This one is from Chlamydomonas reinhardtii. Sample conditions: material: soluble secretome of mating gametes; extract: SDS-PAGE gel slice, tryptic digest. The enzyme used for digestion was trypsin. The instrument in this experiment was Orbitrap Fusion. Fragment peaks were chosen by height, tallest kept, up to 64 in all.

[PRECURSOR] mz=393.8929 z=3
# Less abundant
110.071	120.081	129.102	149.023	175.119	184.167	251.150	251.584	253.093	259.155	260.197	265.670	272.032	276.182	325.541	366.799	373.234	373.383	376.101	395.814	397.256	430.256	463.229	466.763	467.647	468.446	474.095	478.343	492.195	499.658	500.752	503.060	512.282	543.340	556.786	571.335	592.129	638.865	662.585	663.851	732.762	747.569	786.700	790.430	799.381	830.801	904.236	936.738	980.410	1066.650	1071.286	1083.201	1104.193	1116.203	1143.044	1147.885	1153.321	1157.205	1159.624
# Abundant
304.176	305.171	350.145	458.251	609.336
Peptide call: RFPGLPDHLK (almost certain)
PTMs: none
Chemical formula: C55H86N16O13
Calculated monoisotopic mass: 1178.6560 Da
Explained intensity: 56%
Backbone bonds with an ion: 6 of 9
Protein: 2-C-methyl-D-erythritol 4-phosphate cytidylyltransferase, chloroplastic (CHLRE_16g679669v5, A8JAC5)
Position in protein: 146-155
Organism: Chlamydomonas reinhardtii
Measured neutral mass: 1178.657 Da
Stretches of unproven order: R1-F2, P3-G4, L9-K10
Assignments:
110.071	Imm-H
120.081	Imm-F
129.102	y1-H2O+
251.150	internal-HL
253.093	internal-DH
260.197	y2+
276.182	a2+
304.176	b2+
305.171	y5++
350.145	internal-PDH
373.234	a3+
397.256	y3+
430.256	a4+
458.251	b4+
463.229	internal-LPDH
512.282	y4+
543.340	a5+
571.335	b5+
609.336	y5+